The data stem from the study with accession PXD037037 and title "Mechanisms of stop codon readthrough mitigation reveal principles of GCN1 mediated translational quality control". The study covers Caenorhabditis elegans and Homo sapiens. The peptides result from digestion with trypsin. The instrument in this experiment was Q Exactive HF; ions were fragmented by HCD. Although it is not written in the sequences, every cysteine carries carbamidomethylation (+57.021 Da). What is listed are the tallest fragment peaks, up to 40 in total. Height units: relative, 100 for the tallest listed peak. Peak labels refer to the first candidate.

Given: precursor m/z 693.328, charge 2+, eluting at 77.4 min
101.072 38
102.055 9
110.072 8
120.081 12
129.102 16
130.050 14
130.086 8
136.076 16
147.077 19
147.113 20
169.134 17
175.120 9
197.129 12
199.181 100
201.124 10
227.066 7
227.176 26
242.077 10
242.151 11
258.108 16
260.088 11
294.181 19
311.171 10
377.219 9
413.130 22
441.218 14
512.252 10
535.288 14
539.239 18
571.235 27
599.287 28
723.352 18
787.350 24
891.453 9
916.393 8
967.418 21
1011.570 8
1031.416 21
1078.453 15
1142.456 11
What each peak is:
199.181	a2
101.072	imm Q
599.287	y5
571.235	y10-18(2+)
227.176	b2
1031.416	y9
967.418	y9-64
147.113	y1
294.181	y2
723.352	y7-64
129.102	y1-18
441.218	y3
535.288	y5-64
120.081	imm F
242.151	int. IQ
1142.456	y10-17
512.252	y4
102.055	imm E
377.219	y3-64
916.393	y8
130.086	y1-17
Top candidate: IIQN(deam)EGMSAM(ox)FK
P(correct): 99%
Lower-ranked matches: n/a
Mods: deamidation on N4 and oxidation on M10
Explained intensity: 63%
Cleavages seen: 8 of 11
Taxon: Caenorhabditis elegans
Observed mass: 1384.641 Da